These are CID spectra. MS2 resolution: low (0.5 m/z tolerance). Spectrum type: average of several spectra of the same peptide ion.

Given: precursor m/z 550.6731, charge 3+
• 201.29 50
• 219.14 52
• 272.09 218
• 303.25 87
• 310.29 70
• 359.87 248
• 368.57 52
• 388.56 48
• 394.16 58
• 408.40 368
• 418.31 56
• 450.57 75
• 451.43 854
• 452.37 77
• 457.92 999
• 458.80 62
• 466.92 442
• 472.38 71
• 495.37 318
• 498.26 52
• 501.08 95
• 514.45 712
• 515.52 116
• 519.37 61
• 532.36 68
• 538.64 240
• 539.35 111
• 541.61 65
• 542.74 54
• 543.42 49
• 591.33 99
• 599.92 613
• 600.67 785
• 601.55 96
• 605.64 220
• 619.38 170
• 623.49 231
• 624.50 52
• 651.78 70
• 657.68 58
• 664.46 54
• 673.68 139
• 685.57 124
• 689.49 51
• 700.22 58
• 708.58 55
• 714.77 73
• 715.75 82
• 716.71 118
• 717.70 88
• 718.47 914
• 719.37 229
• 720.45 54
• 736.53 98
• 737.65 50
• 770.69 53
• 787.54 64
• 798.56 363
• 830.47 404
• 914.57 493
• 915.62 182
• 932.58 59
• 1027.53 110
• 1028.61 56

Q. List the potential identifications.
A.
1) [+304.2054]-GEQVPVIATK[+304.2054] (very strong)

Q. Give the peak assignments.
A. y1 (451.43), y3 (623.49), y4 (736.53), y5(2+) (418.31), y6 (932.58), y6(2+) (466.92), b3 (619.38), b4 (718.47), b5(2+) (408.40), b6 (914.57), b6(2+) (457.92), b7 (1027.53), b7(2+) (514.45), b9(2+) (600.67), b4(2+) or y4-H2O(2+) (359.87), a3 or b9-H2O(2+) (591.33), y1 13C (452.37), y3 13C (624.50), b4 13C (719.37), y4 13C (737.65), b6 13C (915.62), b7 13C (1028.61)

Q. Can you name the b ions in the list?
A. b3, b4, b5, b6, b7 and b9.

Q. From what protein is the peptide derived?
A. Magnesium-chelatase subunit ChlI-1, chloroplastic (CHLI1, P16127), residues 168 to 177.